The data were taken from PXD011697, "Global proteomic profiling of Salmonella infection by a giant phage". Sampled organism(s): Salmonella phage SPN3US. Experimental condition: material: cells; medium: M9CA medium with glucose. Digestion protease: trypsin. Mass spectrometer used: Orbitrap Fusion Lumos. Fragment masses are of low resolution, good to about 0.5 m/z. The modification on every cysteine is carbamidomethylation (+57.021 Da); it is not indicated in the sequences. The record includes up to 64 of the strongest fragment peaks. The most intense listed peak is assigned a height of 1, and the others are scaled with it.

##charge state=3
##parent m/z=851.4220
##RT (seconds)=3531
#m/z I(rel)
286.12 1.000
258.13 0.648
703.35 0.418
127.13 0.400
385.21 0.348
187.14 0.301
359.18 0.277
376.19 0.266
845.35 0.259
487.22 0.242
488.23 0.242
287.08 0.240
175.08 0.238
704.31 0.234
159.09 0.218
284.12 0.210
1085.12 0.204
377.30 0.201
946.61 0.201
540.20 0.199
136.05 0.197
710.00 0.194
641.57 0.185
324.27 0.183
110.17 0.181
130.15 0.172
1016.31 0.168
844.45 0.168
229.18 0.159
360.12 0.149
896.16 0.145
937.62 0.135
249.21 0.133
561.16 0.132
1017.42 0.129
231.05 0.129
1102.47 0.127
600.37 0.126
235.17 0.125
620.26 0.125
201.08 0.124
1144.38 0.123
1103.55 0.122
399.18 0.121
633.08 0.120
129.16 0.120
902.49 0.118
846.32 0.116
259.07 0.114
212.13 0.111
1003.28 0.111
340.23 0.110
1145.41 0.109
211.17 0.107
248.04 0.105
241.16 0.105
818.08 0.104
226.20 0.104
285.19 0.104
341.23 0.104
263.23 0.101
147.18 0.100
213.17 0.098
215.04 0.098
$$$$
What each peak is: 175.08 is y1, 703.35 is y6, 902.49 is y8, 641.57 is y11^2+, 710.00 is y12^2+, 818.08 is y14^2+, 896.16 is y16^2+, 946.61 is y17^2+, 1003.28 is y18^2+, 286.12 is b2, 385.21 is b3, 359.18 is y3-H2O, 258.13 is a2, 110.17 is imm. H, 136.05 is imm. Y, 159.09 is imm. W, 704.31 is y6 M+1
Interpretation: VWVYITGVTDHHQNAQPQTMAR, almost certain
Error: +2.0 ppm; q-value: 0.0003; Neutral mass: 2551.244 Da; Residues whose order the peaks leave open: V1-W2, G7-V8, T9-D10, H12-N14, A15-Q16, P17-A21